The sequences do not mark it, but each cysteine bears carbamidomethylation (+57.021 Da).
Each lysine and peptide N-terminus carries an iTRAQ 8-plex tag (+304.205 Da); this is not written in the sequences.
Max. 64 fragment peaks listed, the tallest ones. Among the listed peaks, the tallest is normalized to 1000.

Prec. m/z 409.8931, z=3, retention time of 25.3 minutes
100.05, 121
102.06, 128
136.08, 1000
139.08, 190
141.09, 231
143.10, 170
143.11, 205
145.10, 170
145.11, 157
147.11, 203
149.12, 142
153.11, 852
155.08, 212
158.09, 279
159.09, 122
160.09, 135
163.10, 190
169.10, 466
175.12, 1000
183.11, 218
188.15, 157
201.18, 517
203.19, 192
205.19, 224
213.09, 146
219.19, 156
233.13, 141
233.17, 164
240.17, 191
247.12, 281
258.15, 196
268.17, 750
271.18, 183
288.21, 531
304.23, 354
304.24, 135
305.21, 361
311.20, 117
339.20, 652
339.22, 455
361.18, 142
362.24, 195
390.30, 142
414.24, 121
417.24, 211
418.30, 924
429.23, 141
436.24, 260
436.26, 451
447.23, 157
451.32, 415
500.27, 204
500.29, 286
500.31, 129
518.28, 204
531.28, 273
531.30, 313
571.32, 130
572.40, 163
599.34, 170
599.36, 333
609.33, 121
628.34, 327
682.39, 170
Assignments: 102.06 immonium E; 158.09 y1-NH3; 175.12 y1; 271.18 y2-NH3; 288.21 y2; 305.21 intact tag; 390.30 a1; 417.24 y3; 418.30 b1
Peptide: LM[Oxidation]VM[Oxidation]EIR (high)
PTMs: oxidation on M2 and oxidation on M4 | Formula: C45[13C]7H94N13[15N]O15S2 | Theoretical neutral mass: 1226.6670 Da | Precursor error: -7.7 ppm | Bonds covered: 4 of 6 | Taxon: Felis catus | Observed mass: 1226.657 Da

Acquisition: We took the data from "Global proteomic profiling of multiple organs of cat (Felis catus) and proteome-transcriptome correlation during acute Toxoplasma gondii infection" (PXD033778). Material from Felis catus was analysed. The protein sample was treated with trypsin for digestion. The mass spectrometer used for acquisition was TripleTOF 5600.